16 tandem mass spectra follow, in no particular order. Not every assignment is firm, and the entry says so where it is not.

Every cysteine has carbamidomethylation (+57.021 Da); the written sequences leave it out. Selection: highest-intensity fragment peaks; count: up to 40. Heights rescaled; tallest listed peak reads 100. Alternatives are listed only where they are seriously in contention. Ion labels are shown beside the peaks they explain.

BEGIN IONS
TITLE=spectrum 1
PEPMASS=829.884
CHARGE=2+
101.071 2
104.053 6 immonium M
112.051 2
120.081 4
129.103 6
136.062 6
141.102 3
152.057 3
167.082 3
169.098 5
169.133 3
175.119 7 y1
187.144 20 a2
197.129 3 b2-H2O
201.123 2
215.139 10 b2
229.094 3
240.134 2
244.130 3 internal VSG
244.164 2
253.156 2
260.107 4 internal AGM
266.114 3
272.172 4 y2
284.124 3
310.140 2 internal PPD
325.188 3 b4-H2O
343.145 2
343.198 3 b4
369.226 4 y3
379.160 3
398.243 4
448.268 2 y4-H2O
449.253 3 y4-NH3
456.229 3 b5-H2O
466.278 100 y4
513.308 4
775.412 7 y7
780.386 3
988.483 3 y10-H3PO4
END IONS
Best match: TLAGMVSGS(+79.97)PPDPPPR
Reliability: low
Other candidates: TLAGMVS(+79.97)GSPPDPPPR (very low)
The fragments leave the site open.

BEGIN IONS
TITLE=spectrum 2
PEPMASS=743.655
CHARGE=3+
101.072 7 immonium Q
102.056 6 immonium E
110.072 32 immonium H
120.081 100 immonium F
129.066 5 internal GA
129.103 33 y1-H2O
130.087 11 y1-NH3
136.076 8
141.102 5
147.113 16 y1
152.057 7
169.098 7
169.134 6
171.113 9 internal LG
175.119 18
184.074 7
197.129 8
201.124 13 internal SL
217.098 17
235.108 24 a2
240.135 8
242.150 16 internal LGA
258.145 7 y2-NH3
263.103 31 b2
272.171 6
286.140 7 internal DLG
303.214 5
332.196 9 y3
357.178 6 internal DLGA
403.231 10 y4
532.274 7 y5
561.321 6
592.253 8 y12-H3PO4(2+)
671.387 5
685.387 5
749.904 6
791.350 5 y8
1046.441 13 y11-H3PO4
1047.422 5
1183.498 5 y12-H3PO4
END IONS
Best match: FDLGALMSLHGES(+79.97)GSDEAGQK
Reliability: fairly high
Other candidates: FDLGALMSLHGESGS(+79.97)DEAGQK (very low)
The fragments leave the site open.
Modifications: phosphorylation on S13

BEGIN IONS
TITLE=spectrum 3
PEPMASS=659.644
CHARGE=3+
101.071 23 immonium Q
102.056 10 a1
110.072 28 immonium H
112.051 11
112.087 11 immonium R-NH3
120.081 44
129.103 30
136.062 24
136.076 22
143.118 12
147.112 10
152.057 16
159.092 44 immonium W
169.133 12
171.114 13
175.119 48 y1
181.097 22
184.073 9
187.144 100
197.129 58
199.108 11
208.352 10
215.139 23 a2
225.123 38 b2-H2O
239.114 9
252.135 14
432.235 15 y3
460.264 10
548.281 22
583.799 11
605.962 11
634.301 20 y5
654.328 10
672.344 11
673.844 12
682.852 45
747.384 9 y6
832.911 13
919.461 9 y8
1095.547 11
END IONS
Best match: (+42.01)-SIIQQHT(+79.97)QATLSDAWR
Reliability: low
Other candidates: (+42.01)-S(+79.97)IIQQHTQATLSDAWR (very low); (+42.01)-SIIQQHTQAT(+79.97)LSDAWR (very low)
The fragments leave the site open.

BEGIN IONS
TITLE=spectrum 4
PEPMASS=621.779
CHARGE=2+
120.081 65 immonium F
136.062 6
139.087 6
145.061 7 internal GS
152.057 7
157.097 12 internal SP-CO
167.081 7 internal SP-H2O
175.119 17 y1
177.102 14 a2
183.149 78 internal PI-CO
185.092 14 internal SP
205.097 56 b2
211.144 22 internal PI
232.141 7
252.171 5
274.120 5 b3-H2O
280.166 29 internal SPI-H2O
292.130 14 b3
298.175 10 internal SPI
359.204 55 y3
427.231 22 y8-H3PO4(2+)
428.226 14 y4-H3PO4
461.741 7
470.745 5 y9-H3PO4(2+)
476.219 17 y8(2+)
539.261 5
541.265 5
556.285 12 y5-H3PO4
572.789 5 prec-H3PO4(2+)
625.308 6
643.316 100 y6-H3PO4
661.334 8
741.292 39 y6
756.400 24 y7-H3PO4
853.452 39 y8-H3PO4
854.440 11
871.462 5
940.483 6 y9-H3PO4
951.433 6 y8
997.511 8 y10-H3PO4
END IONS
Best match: FGSPISQS(+79.97)PSR
Reliability: high
Modifications: phosphorylation on S8

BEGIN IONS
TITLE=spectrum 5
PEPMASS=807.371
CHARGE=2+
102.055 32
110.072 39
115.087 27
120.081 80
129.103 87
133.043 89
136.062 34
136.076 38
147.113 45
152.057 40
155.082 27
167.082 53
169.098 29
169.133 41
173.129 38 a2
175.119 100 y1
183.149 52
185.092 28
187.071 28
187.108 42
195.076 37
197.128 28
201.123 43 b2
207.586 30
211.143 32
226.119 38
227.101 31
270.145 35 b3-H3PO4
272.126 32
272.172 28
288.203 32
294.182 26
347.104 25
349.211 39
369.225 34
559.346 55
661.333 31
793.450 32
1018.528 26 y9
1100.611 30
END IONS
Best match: SLS(+79.97)LDSADDDLKVR
Reliability: medium
Other candidates: S(+79.97)LSLDSADDDLKVR (very low)
The fragments leave the site open.

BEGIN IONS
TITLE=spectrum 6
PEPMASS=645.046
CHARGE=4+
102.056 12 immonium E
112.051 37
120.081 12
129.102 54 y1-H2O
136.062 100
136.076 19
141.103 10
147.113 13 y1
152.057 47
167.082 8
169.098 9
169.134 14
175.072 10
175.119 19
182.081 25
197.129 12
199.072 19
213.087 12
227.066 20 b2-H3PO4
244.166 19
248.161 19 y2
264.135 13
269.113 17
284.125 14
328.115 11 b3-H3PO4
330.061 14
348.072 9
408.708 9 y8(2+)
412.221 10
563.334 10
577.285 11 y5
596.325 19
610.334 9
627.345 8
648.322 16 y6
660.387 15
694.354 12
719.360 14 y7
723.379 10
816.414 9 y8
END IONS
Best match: (+42.01)-S(+79.97)DTENKPVEEVKPDAPAAAEETK
Reliability: medium
Other candidates: (+42.01)-SDT(+79.97)ENKPVEEVKPDAPAAAEETK (very low)
The fragments leave the site open.

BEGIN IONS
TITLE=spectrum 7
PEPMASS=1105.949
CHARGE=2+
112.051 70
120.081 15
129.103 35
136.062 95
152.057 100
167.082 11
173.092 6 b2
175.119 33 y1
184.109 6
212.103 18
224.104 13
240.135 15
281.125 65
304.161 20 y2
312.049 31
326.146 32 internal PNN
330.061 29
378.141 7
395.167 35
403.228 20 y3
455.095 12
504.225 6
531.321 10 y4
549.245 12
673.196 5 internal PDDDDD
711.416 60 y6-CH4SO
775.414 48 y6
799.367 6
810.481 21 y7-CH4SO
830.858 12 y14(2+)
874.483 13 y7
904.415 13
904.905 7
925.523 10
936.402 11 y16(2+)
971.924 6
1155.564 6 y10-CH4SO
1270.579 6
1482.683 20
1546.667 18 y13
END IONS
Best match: ATS(+79.97)PNNPDDDDDVPM(+15.99)KVER
Reliability: high
Modifications: phosphorylation on S3 and oxidation on M15

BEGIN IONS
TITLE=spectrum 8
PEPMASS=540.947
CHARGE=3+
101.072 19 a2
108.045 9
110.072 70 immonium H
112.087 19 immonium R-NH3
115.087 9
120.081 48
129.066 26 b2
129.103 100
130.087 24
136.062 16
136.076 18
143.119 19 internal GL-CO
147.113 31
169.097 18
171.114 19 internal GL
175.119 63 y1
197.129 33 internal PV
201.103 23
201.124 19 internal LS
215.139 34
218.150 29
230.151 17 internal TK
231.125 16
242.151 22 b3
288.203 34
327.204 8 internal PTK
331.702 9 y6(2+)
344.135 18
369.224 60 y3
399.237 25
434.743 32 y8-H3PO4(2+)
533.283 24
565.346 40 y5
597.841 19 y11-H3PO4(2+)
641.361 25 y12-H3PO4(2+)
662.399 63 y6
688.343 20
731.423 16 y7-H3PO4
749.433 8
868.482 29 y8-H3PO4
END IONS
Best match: AGLSPTKHS(+79.97)PPVPPR
Reliability: high
Modifications: phosphorylation on S9

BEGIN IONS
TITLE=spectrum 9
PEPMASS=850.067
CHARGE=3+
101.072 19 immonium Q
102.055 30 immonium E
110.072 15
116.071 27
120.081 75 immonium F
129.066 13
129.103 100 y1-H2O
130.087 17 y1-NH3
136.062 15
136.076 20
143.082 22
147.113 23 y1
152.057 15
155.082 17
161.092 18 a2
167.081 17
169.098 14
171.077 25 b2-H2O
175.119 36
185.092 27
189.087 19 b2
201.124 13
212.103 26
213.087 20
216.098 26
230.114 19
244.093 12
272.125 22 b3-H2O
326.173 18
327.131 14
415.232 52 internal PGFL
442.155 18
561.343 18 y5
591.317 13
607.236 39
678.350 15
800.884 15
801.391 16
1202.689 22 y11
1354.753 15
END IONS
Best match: STTNESGTTAQTS(+79.97)PSTSLRPGFLK
Reliability: low
Other candidates: STTNES(+79.97)GTTAQTSPSTSLRPGFLK (very low)
The fragments leave the site open.

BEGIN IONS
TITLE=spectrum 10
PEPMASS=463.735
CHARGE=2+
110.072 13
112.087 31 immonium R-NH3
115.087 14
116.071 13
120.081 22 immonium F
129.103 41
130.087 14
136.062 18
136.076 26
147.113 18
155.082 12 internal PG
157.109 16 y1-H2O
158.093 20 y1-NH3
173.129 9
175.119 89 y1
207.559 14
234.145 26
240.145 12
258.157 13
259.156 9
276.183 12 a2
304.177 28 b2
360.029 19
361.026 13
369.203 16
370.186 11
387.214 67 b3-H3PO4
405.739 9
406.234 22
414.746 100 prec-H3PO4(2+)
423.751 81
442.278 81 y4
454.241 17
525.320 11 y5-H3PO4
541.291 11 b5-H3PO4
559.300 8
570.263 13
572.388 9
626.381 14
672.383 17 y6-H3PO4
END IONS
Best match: RFT(+79.97)PGIR
Reliability: high
Modifications: phosphorylation on T3

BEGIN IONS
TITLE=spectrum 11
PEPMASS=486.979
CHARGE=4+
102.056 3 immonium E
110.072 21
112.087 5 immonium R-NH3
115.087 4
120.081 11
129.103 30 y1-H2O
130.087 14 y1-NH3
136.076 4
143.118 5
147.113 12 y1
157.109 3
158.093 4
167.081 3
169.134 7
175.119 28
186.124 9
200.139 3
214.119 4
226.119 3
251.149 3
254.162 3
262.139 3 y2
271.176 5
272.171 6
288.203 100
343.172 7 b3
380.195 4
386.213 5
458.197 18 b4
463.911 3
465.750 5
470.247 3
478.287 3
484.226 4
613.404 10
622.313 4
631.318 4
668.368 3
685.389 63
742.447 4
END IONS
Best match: DARDPERPRPQS(+79.97)PTDK
Reliability: fairly high
Other candidates: DARDPERPRPQSPT(+79.97)DK (very low)
The fragments leave the site open.
Modifications: phosphorylation on S12

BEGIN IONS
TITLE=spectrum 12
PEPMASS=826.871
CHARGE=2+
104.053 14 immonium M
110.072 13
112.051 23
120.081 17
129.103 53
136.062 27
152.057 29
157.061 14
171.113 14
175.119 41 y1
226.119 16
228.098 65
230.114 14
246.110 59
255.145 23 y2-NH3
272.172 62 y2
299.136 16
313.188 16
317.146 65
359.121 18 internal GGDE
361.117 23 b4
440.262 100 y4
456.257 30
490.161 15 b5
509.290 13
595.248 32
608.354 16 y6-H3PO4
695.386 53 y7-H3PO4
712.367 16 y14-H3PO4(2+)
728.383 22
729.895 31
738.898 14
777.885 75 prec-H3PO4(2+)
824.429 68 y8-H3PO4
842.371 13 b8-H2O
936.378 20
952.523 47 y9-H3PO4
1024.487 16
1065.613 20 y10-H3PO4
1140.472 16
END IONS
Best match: MGGDELKESVS(+79.97)PAPR
Reliability: fairly high
Modifications: phosphorylation on S11

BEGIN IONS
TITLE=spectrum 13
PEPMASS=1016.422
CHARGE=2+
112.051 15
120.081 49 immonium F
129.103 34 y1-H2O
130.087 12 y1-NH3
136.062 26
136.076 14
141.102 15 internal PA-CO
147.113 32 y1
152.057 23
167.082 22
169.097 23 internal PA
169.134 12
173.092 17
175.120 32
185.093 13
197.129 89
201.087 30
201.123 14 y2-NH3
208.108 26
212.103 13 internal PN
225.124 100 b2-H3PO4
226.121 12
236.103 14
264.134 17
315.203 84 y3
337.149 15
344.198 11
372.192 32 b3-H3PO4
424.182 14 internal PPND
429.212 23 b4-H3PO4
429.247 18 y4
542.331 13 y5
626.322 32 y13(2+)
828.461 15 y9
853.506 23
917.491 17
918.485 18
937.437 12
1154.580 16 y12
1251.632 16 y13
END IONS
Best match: (+42.01)-S(+79.97)LFGSS(+79.97)PPNDGSAALNPAK
Reliability: fairly high
Other candidates: (+42.01)-S(+79.97)LFGS(+79.97)SPPNDGSAALNPAK (very low)
The fragments leave the site open.
Modifications: acetylation on the N-terminus, phosphorylation on S1 and phosphorylation on S6

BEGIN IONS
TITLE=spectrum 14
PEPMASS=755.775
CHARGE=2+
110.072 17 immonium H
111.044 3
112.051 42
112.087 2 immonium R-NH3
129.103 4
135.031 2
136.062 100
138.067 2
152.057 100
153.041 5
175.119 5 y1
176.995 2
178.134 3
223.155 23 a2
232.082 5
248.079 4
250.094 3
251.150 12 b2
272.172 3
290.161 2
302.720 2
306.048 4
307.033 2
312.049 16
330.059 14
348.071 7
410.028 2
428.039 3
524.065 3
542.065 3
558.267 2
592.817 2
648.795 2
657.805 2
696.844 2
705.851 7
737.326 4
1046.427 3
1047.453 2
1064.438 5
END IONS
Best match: HIS(+79.97)SNS(+79.97)MSSTSGR
Reliability: very low
Other candidates: HIS(+79.97)S(+79.97)NSMSSTSGR (very low); HIS(+79.97)SNSMS(+79.97)STSGR (very low); HIS(+79.97)SNSMSS(+79.97)TSGR (very low)
The fragments leave the site open.

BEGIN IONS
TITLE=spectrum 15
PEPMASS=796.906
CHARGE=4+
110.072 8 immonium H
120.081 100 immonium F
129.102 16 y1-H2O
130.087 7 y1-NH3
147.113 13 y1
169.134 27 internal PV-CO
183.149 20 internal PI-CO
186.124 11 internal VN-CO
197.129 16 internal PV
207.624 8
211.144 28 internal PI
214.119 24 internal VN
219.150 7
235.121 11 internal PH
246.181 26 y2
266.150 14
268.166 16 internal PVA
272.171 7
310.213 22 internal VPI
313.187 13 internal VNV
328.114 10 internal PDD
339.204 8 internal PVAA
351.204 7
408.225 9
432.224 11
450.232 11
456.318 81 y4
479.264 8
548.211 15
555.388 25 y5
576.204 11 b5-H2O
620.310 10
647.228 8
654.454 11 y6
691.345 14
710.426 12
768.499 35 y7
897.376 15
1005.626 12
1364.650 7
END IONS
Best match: ETS(+79.97)PVAAAPVATVPHTFSPDDFVNVVPIVK
Reliability: low
Other candidates: ET(+79.97)SPVAAAPVATVPHTFSPDDFVNVVPIVK (very low)
The fragments leave the site open.

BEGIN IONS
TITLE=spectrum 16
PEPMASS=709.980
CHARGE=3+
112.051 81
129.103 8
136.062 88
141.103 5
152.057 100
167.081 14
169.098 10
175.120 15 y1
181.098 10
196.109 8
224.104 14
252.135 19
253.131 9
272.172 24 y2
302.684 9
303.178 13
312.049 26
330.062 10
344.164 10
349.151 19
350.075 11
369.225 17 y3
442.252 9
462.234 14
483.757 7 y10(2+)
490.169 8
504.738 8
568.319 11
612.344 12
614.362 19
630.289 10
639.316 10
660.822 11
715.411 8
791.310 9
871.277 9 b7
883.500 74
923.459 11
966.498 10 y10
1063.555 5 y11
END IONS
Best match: DRS(+79.97)S(+79.97)PPAPPPPPSAGSTPPR
Reliability: fairly high
Modifications: phosphorylation on S3 and phosphorylation on S4

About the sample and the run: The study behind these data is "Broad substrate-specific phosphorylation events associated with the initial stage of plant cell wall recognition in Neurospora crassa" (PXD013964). Derived from Neurospora crassa. Digestion enzyme: trypsin. MS/MS acquired on Q Exactive.